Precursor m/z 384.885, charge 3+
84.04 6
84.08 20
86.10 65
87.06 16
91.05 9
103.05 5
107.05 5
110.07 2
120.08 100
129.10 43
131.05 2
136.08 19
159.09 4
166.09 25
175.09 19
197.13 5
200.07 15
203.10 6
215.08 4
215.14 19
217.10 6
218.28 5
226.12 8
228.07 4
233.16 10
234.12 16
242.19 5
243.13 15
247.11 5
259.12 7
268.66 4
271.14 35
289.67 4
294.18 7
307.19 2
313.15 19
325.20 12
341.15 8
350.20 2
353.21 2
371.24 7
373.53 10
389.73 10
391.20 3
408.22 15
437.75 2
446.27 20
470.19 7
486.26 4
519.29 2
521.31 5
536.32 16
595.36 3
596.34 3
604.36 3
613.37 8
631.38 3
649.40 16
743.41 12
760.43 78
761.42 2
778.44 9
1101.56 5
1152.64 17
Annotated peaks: 166.09 y1 | 294.18 y2 | 408.22 y3 | 536.32 y4 | 268.66 y4^2 | 649.40 y5 | 325.20 y5^2 | 778.44 y6 | 389.73 y6^2 | 446.27 y7^2 | 391.20 y3-17 | 519.29 y4-17 | 760.43 y6-18 | 761.42 y6-17 | 437.75 y7-17^2 | 87.06 a1 | 234.12 a2 | 1152.64 prec | 215.14 int(LE-28) | 242.19 int(IK) | 243.13 int(LE) | 371.24 int(KNK) | 84.04 imm(E-18) | 84.08 imm(K-17) | 86.10 imm(L/I) | 120.08 imm(F)
Top hit: NFLEIKNKF, 0.99
Calculated mass: 1151.6339 Da | Intensity explained: 62% | Source protein: Chromodomain-helicase-DNA-binding protein 4 (CHD4, Q14839) | Location: 1773-1781 | Protein's organism: Homo sapiens | Precursor neutral mass: 1151.633 Da | Residues the ladder does not order: N1-F2

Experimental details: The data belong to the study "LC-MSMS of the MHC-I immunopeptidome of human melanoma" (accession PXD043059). The sample was taken from Homo sapiens. The study maps the MHC class I immunopeptidome of human melanoma to identify tumor antigens for immunotherapy. HLA class I-bound peptides were immunopurified and sequenced by LC-MS/MS, and the peptides were identified against sample-specific databases built from RNA-sequencing. The deposited runs come from several melanoma samples (cell lines or tumor tissues), each injected once or twice, with no treatment groups. The sample: extract: MHC class I immunoprecipitated peptides. The peptides were measured without protease digestion. What were the spectra measured on? orbitrap.